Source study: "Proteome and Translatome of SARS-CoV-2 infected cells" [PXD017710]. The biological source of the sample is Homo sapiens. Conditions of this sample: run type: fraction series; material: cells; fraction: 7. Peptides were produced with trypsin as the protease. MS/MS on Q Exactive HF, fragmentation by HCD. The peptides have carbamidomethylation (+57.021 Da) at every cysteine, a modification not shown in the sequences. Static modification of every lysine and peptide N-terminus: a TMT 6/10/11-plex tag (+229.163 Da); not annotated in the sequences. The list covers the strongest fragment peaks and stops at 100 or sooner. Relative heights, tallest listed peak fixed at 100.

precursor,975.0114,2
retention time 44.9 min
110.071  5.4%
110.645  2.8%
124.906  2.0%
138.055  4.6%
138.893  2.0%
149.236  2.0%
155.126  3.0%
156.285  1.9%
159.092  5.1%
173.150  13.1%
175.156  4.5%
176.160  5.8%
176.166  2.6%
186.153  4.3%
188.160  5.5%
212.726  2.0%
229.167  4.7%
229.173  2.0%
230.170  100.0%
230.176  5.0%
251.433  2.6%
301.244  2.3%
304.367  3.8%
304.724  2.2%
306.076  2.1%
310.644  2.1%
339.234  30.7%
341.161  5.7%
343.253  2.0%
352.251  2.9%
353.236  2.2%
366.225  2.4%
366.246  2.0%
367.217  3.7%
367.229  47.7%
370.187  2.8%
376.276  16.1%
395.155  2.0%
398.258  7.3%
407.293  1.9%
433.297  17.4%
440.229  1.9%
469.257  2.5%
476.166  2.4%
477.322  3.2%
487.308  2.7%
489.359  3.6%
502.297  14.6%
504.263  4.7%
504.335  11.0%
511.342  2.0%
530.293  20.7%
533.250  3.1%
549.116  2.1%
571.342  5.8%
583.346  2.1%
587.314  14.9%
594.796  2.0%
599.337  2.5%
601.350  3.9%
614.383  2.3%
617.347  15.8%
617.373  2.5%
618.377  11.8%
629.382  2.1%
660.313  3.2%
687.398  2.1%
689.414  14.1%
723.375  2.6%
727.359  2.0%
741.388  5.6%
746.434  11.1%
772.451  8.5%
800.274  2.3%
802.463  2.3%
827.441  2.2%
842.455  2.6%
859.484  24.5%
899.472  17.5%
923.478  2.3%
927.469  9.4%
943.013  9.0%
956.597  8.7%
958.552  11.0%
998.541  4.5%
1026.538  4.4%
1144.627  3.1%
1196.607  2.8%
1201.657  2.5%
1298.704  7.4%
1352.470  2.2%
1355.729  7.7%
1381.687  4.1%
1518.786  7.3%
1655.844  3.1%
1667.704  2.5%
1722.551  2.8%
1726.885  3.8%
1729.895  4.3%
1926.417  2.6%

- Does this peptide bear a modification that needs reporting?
  Yes, it bears oxidation on M9.

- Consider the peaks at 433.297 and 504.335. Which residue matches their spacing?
  The residue matching the gap of 71.038 is alanine (A), residue mass 71.037.

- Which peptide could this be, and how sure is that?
  HYGPGWVSM[Oxidation]ANAGK (high)

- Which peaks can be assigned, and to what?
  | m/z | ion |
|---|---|
| 110.071 | imm H |
| 159.092 | imm W |
| 230.170 | cleaved tag |
| 339.234 | a1 |
| 341.161 | int(PGW) |
| 367.229 | b1 |
| 376.276 | y1 |
| 433.297 | y2 |
| 440.229 | int(PGWV) |
| 487.308 | y3-NH3 |
| 502.297 | a2 |
| 504.335 | y3 |
| 530.293 | b2 |
| 587.314 | b3 |
| 601.350 | y4-NH3 |
| 618.377 | y4 |
| 689.414 | y5 |
| 723.375 | b5-H2O |
| 741.388 | b5 |
| 772.451 | y6-CH4SO |
| 859.484 | y7-CH4SO |
| 899.472 | a6 |
| 923.478 | y7 |
| 927.469 | b6 |
| 943.013 | precursor-CH4SO++ |
| 958.552 | y8-CH4SO |
| 998.541 | a7 |
| 1026.538 | b7 |
| 1144.627 | y9-CH4SO |
| 1196.607 | b9-CH4SO |
| 1201.657 | y10-CH4SO |
| 1298.704 | y11-CH4SO |
| 1355.729 | y12-CH4SO |
| 1381.687 | b11-CH4SO |
| 1518.786 | y13-CH4SO |

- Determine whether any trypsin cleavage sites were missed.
  Count: 0.

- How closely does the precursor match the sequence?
  The theoretical value, m/z 975.0088, yields a relative error of +2.6 ppm.